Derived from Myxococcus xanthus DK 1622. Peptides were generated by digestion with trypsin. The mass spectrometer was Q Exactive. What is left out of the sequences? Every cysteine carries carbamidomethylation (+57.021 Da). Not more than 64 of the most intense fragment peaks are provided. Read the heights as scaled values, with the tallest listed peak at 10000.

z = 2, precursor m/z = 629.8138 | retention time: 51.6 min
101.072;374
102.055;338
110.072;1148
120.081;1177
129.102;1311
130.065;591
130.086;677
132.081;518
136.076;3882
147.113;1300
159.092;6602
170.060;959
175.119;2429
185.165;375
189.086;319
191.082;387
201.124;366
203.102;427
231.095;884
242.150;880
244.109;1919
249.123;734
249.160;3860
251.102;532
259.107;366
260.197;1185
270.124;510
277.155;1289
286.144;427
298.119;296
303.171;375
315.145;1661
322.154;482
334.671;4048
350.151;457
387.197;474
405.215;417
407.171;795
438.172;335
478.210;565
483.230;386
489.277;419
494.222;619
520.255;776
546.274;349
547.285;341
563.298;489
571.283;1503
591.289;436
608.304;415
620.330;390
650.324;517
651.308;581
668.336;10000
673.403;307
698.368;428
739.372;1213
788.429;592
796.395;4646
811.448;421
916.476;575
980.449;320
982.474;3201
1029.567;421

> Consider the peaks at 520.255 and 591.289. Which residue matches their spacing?
The distance between the peaks is 71.034, which fits the residue mass of alanine (A), 71.037.

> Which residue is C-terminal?
Arginine, i.e. R.

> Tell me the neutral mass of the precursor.
The neutral mass is 1257.613 Da, from (m/z − 1.00728) × 2.

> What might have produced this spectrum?
LYWGAPPSPDR
Match confidence: almost certain, 99%
Alternatives: none

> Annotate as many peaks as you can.
y6 = 668.34, immonium W = 159.09, y8 = 796.40, y6^2+ = 334.67, immonium Y = 136.08, a2 = 249.16, y9 = 982.47, y1 = 175.12, int WG = 244.11, int WGA = 315.15, y5 = 571.28, b2 = 277.16, y7 = 739.37, int YWG = 407.17, b4 = 520.26, int PPSPD = 494.22, y6-NH3 = 651.31, int YWGA = 478.21, y6-H2O = 650.32, a5 = 563.30, int YW-CO = 322.15, y3 = 387.20, int YW = 350.15, b5 = 591.29, y5^2+ = 286.14, y9-NH3^2+ = 483.23

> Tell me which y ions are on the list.
y1, y3, y5, y6, y7, y8 and y9.

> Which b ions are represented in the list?
b2, b4 and b5.

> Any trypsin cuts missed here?
None present.